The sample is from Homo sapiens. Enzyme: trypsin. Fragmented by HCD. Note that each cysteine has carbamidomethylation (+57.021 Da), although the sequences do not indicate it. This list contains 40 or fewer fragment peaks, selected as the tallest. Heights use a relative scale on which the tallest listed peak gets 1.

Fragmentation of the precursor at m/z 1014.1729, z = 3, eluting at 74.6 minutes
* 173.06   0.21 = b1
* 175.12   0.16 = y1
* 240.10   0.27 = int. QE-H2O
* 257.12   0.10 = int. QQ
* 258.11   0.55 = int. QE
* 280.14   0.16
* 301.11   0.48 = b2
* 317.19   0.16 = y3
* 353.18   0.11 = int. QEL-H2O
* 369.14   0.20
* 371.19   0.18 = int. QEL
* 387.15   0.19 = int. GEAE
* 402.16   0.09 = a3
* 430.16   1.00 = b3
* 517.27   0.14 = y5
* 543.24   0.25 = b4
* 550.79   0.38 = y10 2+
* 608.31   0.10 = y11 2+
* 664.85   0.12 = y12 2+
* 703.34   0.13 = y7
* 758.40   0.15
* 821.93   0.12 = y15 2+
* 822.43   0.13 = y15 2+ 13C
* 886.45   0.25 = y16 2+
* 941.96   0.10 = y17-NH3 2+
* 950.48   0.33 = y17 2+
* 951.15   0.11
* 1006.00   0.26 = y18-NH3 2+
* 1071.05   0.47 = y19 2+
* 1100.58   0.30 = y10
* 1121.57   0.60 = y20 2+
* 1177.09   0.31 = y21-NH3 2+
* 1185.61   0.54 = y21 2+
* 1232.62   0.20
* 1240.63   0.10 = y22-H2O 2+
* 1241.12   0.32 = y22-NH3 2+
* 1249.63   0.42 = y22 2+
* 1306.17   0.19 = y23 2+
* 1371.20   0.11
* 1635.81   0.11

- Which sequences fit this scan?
  [Carbamyl]-EQELQQTLQQEQSVLDQLRGEAEAAR
Confidence: very high
Alternatives: none

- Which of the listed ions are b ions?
  b1, b2, b3 and b4.

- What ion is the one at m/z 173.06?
  m/z 173.06 is due to b1, that is, the first residue (E), charge 1+.

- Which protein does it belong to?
  Plectin (PLEC, Q15149), residues 2199 to 2224.